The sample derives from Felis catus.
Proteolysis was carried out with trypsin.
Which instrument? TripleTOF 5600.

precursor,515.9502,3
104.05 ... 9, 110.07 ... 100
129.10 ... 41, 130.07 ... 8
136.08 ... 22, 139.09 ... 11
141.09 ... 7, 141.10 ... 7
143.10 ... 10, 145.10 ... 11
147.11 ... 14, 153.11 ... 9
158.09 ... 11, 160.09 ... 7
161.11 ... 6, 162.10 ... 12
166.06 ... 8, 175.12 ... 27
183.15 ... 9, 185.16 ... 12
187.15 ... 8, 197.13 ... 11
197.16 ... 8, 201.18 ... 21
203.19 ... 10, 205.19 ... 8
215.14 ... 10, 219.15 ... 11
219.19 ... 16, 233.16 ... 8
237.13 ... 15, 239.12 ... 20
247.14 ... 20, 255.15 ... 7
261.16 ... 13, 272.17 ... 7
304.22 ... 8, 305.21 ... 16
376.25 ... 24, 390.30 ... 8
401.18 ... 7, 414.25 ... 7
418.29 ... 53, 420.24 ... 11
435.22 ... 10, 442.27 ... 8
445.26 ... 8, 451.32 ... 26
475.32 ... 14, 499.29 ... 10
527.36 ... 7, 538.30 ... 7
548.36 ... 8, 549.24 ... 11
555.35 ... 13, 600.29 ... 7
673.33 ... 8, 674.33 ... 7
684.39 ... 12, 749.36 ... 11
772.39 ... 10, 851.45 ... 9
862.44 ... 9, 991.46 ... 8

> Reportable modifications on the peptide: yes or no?
Yes, this peptide carries an iTRAQ 8-plex tag on the N-terminus.

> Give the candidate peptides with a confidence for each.
#1 (+304.21)-LHELTVMQDR (99%)

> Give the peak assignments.
110.07 (immonium H) | 418.29 (b(1)) | 175.12 (y(1)) | 305.21 (tag ion) | 555.35 (b(2)) | 684.39 (b(3)) | 158.09 (y(1)-NH3) | 749.36 (y(6)) | 549.24 (y(4)) | 862.44 (y(7)) | 104.05 (immonium M) | 390.30 (a(1)) | 527.36 (a(2)) | 401.18 (y(3)-NH3)

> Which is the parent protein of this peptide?
Kinesin-like protein (KIF5B, A0ABI7ZCH8), residues 765 to 774.

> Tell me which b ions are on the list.
b1, b2 and b3.

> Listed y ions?
y1, y4, y6 and y7.

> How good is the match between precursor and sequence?
Theoretical m/z = 515.9502, thus error = 0.0 ppm.